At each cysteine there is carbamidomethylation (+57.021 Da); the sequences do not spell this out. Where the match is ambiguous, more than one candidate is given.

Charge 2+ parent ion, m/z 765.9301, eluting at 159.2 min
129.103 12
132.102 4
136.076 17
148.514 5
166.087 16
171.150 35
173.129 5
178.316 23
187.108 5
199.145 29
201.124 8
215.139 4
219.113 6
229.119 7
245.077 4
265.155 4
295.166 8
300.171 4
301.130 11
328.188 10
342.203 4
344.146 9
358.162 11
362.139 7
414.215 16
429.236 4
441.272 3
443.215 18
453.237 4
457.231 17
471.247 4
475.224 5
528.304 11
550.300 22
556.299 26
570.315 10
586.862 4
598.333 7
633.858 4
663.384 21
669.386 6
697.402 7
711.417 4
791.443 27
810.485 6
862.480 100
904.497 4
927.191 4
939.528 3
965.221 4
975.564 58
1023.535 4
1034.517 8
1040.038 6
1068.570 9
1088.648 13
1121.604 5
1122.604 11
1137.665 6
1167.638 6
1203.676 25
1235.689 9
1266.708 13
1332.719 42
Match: VVEDLIAQIREVF (prob. 0.99)
Modified residues: none | Molecular formula: C70H115N17O21 | Monoisotopic mass: 1529.8453 Da | Matched intensity: 68% | Bond coverage: 11 of 12 | Source protein: Neprilysin (MME, P08473) | Organism: Homo sapiens | Neutral mass: 1529.846 Da | Residues the ladder does not order: none
Ions assigned: 862.480 is y7; 975.564 is y8; 1332.719 is y11; 171.150 is a2; 199.145 is b2; 791.443 is y6; 556.299 is b5; 1203.676 is y10; 550.300 is y4; 663.384 is y5; 443.215 is b4; 457.231 is int(VEDL); 166.087 is y1; 1088.648 is y9; 1266.708 is b11; 358.162 is int(EDL); 528.304 is a5; 328.188 is b3; 344.146 is int(VED); 201.124 is int(VE-CO); 229.119 is int(VE); 1137.665 is b10; 669.386 is b6; 471.247 is int(EDLI); 245.077 is int(ED); 633.858 is b11 2+; 342.203 is int(DLI); 265.155 is y2

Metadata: The sample was sourced from Homo sapiens. Digestion enzyme: chymotrypsin. Fragmentation method: HCD.